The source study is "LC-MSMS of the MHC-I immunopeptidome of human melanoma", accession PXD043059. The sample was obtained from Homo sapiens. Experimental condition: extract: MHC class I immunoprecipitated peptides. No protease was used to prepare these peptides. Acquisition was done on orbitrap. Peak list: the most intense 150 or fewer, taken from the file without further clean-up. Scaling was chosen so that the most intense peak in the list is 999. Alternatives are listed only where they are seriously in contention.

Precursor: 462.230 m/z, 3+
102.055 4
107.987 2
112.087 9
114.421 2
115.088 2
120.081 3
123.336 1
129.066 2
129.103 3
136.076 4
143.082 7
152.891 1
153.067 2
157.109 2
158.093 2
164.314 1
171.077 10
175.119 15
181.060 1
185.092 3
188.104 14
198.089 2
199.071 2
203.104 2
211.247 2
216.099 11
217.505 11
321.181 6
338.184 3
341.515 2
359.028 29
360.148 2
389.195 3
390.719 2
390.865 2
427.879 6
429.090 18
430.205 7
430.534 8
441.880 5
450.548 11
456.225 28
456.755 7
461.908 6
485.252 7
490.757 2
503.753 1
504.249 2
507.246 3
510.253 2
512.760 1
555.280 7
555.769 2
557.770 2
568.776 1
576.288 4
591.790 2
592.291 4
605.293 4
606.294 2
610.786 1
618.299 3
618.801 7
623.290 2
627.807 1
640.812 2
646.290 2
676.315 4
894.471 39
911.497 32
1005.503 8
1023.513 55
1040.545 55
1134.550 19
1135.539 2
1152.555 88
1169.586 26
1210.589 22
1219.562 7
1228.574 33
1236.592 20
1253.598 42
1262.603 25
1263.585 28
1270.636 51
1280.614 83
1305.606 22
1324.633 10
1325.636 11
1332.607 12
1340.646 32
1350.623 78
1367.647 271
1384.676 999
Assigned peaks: y1 (175.119) | y2 (338.184) | y3 (485.252) | y4++ (321.181) | y6 (911.497) | y7 (1040.545) | y8 (1169.586) | y9 (1270.636) | b2 (216.099) | y1-H2O (157.109) | y1-NH3 (158.093) | y5-NH3++ (390.719) | y6-NH3 (894.471) | y7-NH3 (1023.513) | y8-NH3 (1152.555) | y8-H2O++ (576.288) | y9-NH3 (1253.598) | b2-H2O (198.089) | b2-NH3 (199.071) | a2 (188.104) | precursor-H2O+++ (456.225) | precursor (1384.676) | imm(E) (102.055) | imm(R-NH3) (112.087) | imm(F) (120.081) | imm(Y) (136.076)
Leading candidate: NTEENRRFYR
Est. probability: 0.99
Formula: C58H89N21O19 | Calculated monoisotopic mass: 1383.6644 Da | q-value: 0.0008 | Protein: Fructose-bisphosphate aldolase A (ALDOA, P04075) | Protein's organism: Homo sapiens